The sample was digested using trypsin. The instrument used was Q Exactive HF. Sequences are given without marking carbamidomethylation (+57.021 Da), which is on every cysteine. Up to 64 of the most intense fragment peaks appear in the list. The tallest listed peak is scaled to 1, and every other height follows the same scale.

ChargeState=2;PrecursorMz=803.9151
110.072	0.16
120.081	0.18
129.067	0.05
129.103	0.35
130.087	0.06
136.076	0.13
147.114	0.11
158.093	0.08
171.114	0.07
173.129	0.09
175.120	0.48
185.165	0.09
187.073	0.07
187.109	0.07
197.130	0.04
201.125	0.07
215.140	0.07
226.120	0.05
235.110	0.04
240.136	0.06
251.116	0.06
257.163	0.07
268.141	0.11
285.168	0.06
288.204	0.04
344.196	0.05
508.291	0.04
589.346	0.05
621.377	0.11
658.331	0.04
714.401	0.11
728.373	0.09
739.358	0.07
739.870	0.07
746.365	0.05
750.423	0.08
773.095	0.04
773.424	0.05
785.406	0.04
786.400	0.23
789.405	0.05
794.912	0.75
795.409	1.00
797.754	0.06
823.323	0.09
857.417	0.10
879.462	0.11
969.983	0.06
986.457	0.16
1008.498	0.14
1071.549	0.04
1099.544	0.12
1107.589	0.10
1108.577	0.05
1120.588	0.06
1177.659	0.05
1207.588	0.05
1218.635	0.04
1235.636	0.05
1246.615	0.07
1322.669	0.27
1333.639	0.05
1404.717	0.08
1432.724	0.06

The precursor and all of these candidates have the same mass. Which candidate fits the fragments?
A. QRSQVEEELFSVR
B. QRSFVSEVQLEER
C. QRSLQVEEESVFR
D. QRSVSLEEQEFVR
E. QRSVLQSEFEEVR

A, i.e. QRSQVEEELFSVR.

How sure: 0.99
Marked peaks: 175.120 y1; 508.291 y4; 621.377 y5; 750.423 y6; 879.462 y7; 1008.498 y8; 1235.636 y10; 1322.669 y11; 285.168 b2; 728.373 b6; 857.417 b7; 986.457 b8; 1099.544 b9; 1246.615 b10; 1333.639 b11; 1432.724 b12; 158.093 y1-NH3; 257.163 y2-NH3; 344.196 y3-NH3; 268.141 b2-NH3; 1071.549 a9; 1404.717 a12; 794.912 prec-H2O^2; 795.409 prec-NH3^2; 187.109 internal SV; 235.110 internal FS; 120.081 imm. F